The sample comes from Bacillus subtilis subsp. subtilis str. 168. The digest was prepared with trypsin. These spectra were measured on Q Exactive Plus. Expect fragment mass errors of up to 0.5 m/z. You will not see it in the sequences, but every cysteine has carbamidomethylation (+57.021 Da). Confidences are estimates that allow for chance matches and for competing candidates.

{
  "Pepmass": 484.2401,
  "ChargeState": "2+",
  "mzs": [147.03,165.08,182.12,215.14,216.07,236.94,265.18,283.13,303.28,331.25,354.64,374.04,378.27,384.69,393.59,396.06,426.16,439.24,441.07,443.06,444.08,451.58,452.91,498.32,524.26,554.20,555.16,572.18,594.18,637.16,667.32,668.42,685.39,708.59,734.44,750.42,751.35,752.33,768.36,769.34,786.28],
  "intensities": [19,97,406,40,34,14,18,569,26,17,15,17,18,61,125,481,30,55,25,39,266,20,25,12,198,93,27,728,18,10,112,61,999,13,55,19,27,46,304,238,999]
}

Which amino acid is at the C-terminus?
Y = tyrosine.

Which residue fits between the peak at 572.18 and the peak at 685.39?
Measured gap 113.21 versus residue mass 113.08: a match to leucine or isoleucine (L/I).

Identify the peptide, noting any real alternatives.
NTDLQITY (very high)

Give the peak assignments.
y1 = 182.12 | y2 = 283.13 | y3 = 396.06 | y4 = 524.26 | y6 = 752.33 | b4 = 444.08 | b5 = 572.18 | b6 = 685.39 | b7 = 786.28 | y1-NH3 = 165.08 | y6-H2O = 734.44 | b4-H2O = 426.16 | b5-H2O = 554.20 | b6-H2O = 667.32 | b7-H2O = 768.36 | a3 = 303.28

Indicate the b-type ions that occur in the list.
b4, b5, b6 and b7.

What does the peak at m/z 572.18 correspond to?
Peak at m/z 572.18, assigned b5: the first 5 residues (NTDLQ), charge 1+.

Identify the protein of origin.
DNA topoisomerase 4 subunit A (parC, Q45066), residues 321 to 328.

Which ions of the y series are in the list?
y1, y2, y3, y4 and y6.